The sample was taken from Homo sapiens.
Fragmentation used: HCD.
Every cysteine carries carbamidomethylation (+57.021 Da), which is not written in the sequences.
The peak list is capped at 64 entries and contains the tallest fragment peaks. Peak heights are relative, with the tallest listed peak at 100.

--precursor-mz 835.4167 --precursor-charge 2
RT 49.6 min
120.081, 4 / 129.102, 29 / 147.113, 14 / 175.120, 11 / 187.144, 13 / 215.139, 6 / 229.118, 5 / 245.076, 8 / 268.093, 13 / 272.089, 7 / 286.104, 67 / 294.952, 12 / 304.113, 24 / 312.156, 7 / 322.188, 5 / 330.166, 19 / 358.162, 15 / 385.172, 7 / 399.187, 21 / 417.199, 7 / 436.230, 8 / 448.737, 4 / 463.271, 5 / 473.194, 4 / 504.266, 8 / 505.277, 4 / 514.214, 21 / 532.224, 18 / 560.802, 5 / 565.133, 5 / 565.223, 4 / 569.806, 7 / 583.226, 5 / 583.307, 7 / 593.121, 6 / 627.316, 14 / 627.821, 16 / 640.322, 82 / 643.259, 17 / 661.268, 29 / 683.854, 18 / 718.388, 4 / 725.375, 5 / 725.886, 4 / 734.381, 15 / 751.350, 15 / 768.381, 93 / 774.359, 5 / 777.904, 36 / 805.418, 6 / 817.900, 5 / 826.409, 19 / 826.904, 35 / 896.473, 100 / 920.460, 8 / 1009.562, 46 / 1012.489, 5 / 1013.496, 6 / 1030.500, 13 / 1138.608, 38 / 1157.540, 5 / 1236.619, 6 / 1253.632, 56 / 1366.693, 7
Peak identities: 175.12 = y1, 322.19 = y2, 436.23 = y3, 583.31 = y4, 640.32 = y5, 768.38 = y6, 896.47 = y7, 448.74 = y7²⁺, 1009.56 = y8, 505.28 = y8²⁺, 1138.61 = y9, 569.81 = y9²⁺, 1253.63 = y10, 627.32 = y10²⁺, 1366.69 = y11, 683.85 = y11²⁺, 734.38 = y12²⁺, 777.90 = y13²⁺, 304.11 = b3, 417.20 = b4, 532.22 = b5, 661.27 = b6, 774.36 = b7, 1030.50 = b9, 751.35 = y6-NH3, 560.80 = y9-H2O²⁺, 1236.62 = y10-NH3, 725.38 = y12-H2O²⁺, 286.10 = b3-H2O, 399.19 = b4-H2O, 514.21 = b5-H2O, 643.26 = b6-H2O, 1012.49 = b9-H2O, 1013.50 = b9-NH3, 826.41 = precursor-H2O²⁺, 826.90 = precursor-NH3²⁺, 187.14 = internal-TL-CO, 215.14 = internal-TL, 229.12 = internal-LD, 245.08 = internal-DE, 312.16 = internal-TLD-H2O, 330.17 = internal-TLD, 358.16 = internal-LDE, 120.08 = Imm-F, 627.82 = y10²⁺ M+1
Best hit: DSTLDEIKQGFNFR
Certainty: secure, 99%
Chemical formula: C73H112N20O25 | Precursor error: +4.8 ppm | Bond coverage: 13 of 13 | Observed mass: 1668.819 Da